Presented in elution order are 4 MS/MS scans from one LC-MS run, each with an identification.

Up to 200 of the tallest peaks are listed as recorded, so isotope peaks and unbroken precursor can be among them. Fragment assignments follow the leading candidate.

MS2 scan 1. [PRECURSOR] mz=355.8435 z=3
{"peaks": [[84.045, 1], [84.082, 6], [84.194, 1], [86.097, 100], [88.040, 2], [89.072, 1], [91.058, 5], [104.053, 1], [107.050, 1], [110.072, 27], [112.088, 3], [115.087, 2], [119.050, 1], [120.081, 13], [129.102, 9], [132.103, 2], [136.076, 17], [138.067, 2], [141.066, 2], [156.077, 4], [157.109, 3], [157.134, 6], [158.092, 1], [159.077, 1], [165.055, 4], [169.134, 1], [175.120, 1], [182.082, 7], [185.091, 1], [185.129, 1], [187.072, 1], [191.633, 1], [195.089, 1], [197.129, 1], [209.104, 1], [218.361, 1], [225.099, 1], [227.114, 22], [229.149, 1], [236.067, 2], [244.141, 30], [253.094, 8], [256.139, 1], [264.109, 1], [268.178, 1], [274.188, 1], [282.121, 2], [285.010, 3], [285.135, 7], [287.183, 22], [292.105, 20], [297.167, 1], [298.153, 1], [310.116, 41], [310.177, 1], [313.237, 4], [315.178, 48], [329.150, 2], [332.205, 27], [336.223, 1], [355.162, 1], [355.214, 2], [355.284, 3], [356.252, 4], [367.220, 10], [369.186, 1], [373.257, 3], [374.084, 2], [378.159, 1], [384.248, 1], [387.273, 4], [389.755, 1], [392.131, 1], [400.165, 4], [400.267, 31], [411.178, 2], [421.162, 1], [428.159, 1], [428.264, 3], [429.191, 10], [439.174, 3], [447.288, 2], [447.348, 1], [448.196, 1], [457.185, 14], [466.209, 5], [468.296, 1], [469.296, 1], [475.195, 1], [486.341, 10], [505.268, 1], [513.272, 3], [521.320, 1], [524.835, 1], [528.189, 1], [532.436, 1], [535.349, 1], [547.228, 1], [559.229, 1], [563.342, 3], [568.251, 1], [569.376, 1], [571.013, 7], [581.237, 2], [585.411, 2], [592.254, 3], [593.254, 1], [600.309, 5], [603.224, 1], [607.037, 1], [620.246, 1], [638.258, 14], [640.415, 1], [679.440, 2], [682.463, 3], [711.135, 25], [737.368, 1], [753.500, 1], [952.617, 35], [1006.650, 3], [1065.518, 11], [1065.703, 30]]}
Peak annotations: y1 (182.082), y2 (329.150), y3 (466.209), y4 (581.237), y5 (638.258), b2 (244.141), b3 (315.178), b3++ (158.092), b4 (428.264), b6 (600.309), b7 (737.368), b7++ (369.186), y3-H2O (448.196), y5-H2O (620.246), b2-NH3 (227.114), b3-H2O (297.167), b3-NH3 (298.153), a3 (287.183), a4 (400.267), prec (1065.518), int AI-CO (157.134), int AI (185.129), int DH-CO (225.099), int DH (253.094), int HF (285.135), int GDH (310.116), int DHF (400.165), int GDHF (457.185), imm L/I (86.097), imm D (88.040), imm H (110.072), imm R-NH3 (112.088), imm F (120.081), imm Y (136.076)
Assignment: SRAIGDHFY
Posterior probability: 0.99
Likely co-fragmented peptide: RRAPVVVRL/3 at m/z 355.91, with y1 (132.103), b3 (384.248), y3 (387.273), y4 (486.341), y5 (585.411), b6 (679.440), y6 (682.463), y7 (753.500)

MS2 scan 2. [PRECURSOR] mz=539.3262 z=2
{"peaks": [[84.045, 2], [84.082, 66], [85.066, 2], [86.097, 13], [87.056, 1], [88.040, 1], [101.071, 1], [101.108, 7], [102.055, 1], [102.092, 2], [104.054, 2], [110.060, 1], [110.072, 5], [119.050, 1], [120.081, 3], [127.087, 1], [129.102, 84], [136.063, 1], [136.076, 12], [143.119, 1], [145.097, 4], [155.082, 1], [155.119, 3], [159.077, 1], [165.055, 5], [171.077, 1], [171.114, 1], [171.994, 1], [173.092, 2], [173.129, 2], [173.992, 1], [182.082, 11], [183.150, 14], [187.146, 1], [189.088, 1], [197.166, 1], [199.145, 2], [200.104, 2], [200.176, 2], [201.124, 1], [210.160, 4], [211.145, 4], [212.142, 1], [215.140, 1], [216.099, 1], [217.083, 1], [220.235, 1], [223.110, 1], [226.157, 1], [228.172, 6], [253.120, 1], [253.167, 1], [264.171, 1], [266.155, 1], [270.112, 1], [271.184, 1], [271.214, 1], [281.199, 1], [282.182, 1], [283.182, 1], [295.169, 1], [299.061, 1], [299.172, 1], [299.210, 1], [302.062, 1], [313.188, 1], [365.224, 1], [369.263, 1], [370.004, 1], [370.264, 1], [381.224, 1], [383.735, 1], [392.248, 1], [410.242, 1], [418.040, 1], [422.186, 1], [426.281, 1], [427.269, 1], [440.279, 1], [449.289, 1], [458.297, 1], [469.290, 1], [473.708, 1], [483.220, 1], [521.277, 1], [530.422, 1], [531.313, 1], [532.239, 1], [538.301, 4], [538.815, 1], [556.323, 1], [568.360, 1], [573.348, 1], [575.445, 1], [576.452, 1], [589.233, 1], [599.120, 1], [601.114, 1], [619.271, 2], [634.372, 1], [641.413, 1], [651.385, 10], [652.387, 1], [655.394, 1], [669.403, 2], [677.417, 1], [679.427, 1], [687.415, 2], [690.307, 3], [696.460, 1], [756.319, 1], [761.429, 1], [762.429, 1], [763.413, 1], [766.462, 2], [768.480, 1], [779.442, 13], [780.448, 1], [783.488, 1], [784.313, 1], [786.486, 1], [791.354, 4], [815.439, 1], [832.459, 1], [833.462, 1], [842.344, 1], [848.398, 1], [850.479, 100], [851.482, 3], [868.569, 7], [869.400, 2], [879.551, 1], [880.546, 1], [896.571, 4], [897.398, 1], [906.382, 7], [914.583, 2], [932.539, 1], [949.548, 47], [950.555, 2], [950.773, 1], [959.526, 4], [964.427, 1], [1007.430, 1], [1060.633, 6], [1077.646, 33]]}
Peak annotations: y1 (182.082), y2 (295.169), y5 (651.385), y6 (779.442), y7 (850.479), y8 (949.548), b2 (228.172), b3 (299.210), b4 (427.269), b6 (696.460), b7 (783.488), b7++ (392.248), b8 (896.571), y4-NH3 (521.277), y6-H2O (761.429), y6-H2O++ (381.224), y7-H2O (832.459), b2-H2O (210.160), b2-NH3 (211.145), b3-H2O (281.199), b3-NH3 (282.182), b4-NH3 (410.242), b6-NH3 (679.427), b7-NH3 (766.462), b7-NH3++ (383.735), b8-NH3 (879.551), b8-NH3++ (440.279), a1 (101.108), a2 (200.176), a3 (271.214), prec (1077.646), int VA-CO (143.119), int VA (171.114), int SL-CO (173.129), int AQ (200.104), int SL (201.124), int VAQ (299.172), int AQL (313.188), int AQLR (469.290), imm Q-NH3 (84.045), imm K-NH3 (84.082), imm L/I (86.097), imm Q (101.071), imm Y (136.076), b3-NH3 iso1 (283.182), y5 iso1 (652.387), y6 iso1 (780.448), y7-H2O iso1 (833.462), y7 iso1 (851.482), y8 iso1 (950.555)
Assignment: KVAQLRSLY
Posterior probability: 0.99

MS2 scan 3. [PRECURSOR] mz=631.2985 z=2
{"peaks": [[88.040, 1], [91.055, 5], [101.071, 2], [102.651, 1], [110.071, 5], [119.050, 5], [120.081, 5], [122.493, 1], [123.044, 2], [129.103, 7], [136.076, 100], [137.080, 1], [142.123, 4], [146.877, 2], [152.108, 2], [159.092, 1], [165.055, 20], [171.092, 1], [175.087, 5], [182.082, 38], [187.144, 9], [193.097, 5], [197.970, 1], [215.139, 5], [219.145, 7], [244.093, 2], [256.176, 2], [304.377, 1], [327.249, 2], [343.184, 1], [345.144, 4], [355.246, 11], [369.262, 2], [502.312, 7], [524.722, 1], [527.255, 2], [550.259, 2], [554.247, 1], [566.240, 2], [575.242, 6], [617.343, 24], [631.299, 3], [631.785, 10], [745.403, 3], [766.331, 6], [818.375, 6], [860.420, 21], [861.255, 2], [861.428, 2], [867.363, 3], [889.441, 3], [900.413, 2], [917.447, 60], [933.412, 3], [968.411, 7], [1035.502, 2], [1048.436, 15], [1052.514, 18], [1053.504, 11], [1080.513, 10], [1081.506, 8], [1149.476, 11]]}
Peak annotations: y1 (182.082), y2 (345.144), b2 (256.176), b3 (355.246), b4 (502.312), b5 (617.343), b6 (745.403), b7 (860.420), b8 (917.447), b9 (1080.513), b8-NH3 (900.413), a3 (327.249), a9 (1052.514), prec++ (631.299), int DQ (244.093), imm D (88.040), imm Q (101.071), imm F (120.081), imm Y (136.076), imm Y iso1 (137.080), b7 iso1 (861.428)
Assignment: RVVFDQDGYY
Posterior probability: 0.99

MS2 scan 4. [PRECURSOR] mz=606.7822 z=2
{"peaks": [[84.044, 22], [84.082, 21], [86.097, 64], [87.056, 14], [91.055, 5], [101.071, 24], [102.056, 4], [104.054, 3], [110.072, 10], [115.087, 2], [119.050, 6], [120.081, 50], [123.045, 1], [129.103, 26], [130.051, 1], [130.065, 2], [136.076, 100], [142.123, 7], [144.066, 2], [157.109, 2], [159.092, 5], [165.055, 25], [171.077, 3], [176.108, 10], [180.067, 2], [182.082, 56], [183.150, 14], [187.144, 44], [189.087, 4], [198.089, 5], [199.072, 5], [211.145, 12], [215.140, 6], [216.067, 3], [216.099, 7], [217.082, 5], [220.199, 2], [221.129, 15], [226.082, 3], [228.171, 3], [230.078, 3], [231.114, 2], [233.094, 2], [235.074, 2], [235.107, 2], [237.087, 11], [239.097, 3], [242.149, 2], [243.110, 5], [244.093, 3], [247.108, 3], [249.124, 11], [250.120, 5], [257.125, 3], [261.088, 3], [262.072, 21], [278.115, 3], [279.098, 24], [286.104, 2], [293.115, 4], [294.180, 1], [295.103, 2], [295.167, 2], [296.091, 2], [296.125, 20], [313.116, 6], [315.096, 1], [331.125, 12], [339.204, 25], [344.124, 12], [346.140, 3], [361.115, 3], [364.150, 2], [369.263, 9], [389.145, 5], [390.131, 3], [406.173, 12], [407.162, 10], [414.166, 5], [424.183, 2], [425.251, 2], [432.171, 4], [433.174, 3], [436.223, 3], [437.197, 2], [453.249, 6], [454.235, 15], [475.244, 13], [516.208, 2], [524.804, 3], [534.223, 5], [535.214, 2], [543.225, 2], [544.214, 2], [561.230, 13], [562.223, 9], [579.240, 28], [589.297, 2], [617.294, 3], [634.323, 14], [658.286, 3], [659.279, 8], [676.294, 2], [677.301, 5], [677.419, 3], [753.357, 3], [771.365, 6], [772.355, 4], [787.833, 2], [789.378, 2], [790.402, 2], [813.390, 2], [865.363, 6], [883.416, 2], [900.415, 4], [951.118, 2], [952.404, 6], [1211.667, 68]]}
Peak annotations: y1 (182.082), y2 (296.125), y3 (424.183), y5 (634.323), b2 (249.124), b3 (364.150), b5 (579.240), b6 (676.294), b7 (789.378), y2-H2O (278.115), y2-NH3 (279.098), y3-H2O (406.173), y3-NH3 (407.162), y5-NH3 (617.294), b2-H2O (231.114), b3-H2O (346.140), b5-H2O (561.230), b6-H2O (658.286), b7-H2O (771.365), b7-NH3 (772.355), b8-NH3 (900.415), a2 (221.129), int PL-CO (183.150), int TD-CO (189.087), int NT-H2O (198.089), int TD-H2O (199.072), int PL (211.145), int NT (216.099), int TD (217.082), int DN (230.078), int LQ (242.149), int QN (243.110), int TDN-H2O (313.116), int TDN (331.125), int PLQ (339.204), int TDNT (432.171), int PLQN (453.249), imm Q-NH3 (84.044), imm L/I (86.097), imm N (87.056), imm Q (101.071), imm F (120.081), imm Y (136.076)
Assignment: FTDNTPLQNY
Posterior probability: 0.99

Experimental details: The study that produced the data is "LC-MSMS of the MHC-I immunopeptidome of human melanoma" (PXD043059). The sample originates from Homo sapiens. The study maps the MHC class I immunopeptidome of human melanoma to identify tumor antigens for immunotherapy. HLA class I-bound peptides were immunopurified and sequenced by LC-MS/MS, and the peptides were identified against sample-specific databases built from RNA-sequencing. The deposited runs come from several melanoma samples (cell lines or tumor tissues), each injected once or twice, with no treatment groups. Tissue or cell lysis in CHAPS buffer, MHC I immunoprecipitation with W6/32 antibody beads, acid elution, C18 stage-tip peptide isolation; nanoLC-MS/MS on Orbitrap (Q Exactive HF / HF-X), positive mode, data-dependent acquisition. Sample conditions: extract: MHC class I immunoprecipitated peptides. The analysis was done without digesting the sample with a protease.